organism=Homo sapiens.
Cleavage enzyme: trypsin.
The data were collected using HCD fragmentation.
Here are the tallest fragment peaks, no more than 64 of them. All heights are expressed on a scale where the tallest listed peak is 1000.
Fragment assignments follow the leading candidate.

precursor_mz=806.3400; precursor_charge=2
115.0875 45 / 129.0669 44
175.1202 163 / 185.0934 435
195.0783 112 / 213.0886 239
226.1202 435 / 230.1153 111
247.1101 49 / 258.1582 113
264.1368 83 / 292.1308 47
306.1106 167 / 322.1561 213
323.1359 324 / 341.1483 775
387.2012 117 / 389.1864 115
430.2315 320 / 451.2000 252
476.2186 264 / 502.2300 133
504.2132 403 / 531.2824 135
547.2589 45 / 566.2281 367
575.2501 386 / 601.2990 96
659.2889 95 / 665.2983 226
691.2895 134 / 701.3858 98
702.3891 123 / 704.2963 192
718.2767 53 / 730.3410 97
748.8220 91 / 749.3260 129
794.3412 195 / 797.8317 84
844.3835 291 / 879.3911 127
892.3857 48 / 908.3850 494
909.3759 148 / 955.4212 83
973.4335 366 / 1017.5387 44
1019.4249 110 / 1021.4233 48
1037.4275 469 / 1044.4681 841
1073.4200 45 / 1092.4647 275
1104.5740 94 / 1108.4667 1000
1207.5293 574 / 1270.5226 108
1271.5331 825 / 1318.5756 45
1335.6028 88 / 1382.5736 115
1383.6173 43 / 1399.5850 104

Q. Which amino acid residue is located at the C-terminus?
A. Residue: arginine (R).

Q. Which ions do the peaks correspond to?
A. y1 = 175.1202, a2 = 185.0934, b2-H2O = 195.0783, b2 = 213.0886, int. PQ = 226.1202, y2-CH4SO = 258.1582, int. QY-CO = 264.1368, int. QY = 292.1308, y2 = 322.1561, b3-H2O = 323.1359, b3 = 341.1483, y3-CH4SO = 387.2012, int. PQY = 389.1864, y3 = 451.2000, a4 = 476.2186, y4-CH4SO = 502.2300, b4 = 504.2132, a5 = 547.2589, y4 = 566.2281, b5 = 575.2501, y5-CH4SO = 601.2990, y5 = 665.2983, y11-H2O²⁺ = 691.2895, b6 = 704.2963, y6-CH4SO = 730.3410, y12²⁺ = 748.8220, y12²⁺+i = 749.3260, y6 = 794.3412, precursor-NH3²⁺ = 797.8317, y7-CH4SO = 844.3835, y7 = 908.3850, y8-CH4SO = 973.4335, y8-H2O = 1019.4249, y8 = 1037.4275, y9-CH4SO = 1044.4681, y9 = 1108.4667, y10-CH4SO = 1207.5293, y10 = 1271.5331, y11-NH3 = 1382.5736, y11 = 1399.5850

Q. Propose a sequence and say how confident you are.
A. DPQYAENEVDEM(+15.99)R
Conf.: near certain

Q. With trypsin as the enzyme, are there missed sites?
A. The peptide contains none.

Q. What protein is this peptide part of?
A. Cytoplasmic dynein 2 light intermediate chain 1 (DYNC2LI1, Q8TCX1), residues 314 to 326.